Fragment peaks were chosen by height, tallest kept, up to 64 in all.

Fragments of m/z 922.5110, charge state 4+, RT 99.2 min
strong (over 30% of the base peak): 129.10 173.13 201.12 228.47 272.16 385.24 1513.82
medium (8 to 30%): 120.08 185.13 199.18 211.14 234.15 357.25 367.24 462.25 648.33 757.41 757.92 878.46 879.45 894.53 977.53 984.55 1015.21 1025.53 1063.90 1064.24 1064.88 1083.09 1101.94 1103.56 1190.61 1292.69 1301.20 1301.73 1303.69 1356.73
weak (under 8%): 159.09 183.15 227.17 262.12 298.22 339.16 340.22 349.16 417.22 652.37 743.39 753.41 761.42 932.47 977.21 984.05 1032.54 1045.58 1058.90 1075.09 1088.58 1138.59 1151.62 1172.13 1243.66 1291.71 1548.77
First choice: SLALIFNSLQGQLHPTPDLKPLLSNEVIWLDSK
Confidence: very likely
Modified residues: none
Chemical formula: C170H272N42O49
Calculated monoisotopic mass: 3686.0083 Da
Mass error: +1.8 ppm
Share of listed intensity explained: 69%
Bond coverage: 15 of 32
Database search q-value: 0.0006
Source protein: Kinesin-like protein KIF20A (KIF20A, O95235)
Taxon: Homo sapiens
Measured neutral mass: 3686.015 Da
Order not fixed by the main ion series: S1-L2, F6-L13, P15-T16, P17-K20, P21-L22, N25-V27, L30-D31, S32-K33
Assigned peaks: y2 (234.15), y4 (462.25), y5 (648.33), y6 (761.42), y9 (1103.56), y10 (1190.61), y11 (1303.69), y13 (1513.82), y13++ (757.41), y17++ (984.05), y19++ (1083.09), y20++ (1151.62), y28+++ (1063.90), b2 (201.12), b3 (272.16), b4 (385.24), y1-H2O (129.10), y23-H2O++ (1291.71), b4-H2O (367.24), b14-NH3++ (753.41), a2 (173.13), a4 (357.25), internal-PL-CO (183.15), internal-LA (185.13), internal-LI-CO (199.18), internal-PL (211.14), internal-LI (227.17), internal-FN (262.12), internal-PTPDLK (652.37), immonium F (120.08), immonium W (159.09), y13++ M+1 (757.92), y17++ M+1 (984.55), y28+++ M+1 (1064.24)

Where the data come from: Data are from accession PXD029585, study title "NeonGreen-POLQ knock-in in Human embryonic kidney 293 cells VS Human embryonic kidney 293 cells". Sample organism: Homo sapiens. Experimental condition: strain: HEK-293T; material: nuclear extract; extract: mNeonGreen-Trap immunoprecipitation. Digestion: trypsin. Which instrument and fragmentation? Orbitrap Exploris 480 and HCD.